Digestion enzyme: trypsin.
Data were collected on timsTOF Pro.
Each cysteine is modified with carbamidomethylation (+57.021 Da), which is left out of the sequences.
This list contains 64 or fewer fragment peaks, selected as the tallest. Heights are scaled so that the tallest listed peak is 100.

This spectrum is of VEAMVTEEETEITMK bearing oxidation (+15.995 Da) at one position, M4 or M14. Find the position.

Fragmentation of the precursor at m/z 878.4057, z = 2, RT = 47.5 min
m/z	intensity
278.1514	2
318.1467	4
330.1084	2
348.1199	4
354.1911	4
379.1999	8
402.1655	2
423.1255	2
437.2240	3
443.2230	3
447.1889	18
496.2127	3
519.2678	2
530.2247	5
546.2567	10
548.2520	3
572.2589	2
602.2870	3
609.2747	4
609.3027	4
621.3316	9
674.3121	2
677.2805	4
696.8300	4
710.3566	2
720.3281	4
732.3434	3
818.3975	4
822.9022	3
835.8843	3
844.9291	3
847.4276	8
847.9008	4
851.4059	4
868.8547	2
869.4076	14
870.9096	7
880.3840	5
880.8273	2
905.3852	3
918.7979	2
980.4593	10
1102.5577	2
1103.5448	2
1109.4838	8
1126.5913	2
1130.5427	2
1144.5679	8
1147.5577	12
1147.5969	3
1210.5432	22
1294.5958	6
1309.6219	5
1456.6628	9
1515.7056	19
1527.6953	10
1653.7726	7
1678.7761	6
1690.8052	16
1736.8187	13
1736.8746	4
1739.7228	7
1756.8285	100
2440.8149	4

The peptide is VEAM(ox)VTEEETEITMK, with the modification on M4. M4 fits b4 at 447.1889, y8 at 980.4593 and y10 at 1210.5432; the alternative, M14, fails to.

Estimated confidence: firm
Fragment assignments: y2 = 278.1514 | AM(ox)V internal = 318.1467 | EAM(ox)-H2O internal = 330.1084 | EAM(ox) internal = 348.1199 | y3 = 379.1999 | b4 = 447.1889 | b5 = 546.2567 | y5 = 621.3316 | y12-NH3^2 = 720.3281 | y7 = 851.4059 | precursor-H2O^2 = 869.4076 | b8 = 905.3852 | y8 = 980.4593 | y9 = 1109.4838 | y10 = 1210.5432 | y11 = 1309.6219 | y12 = 1456.6628 | y13 = 1527.6953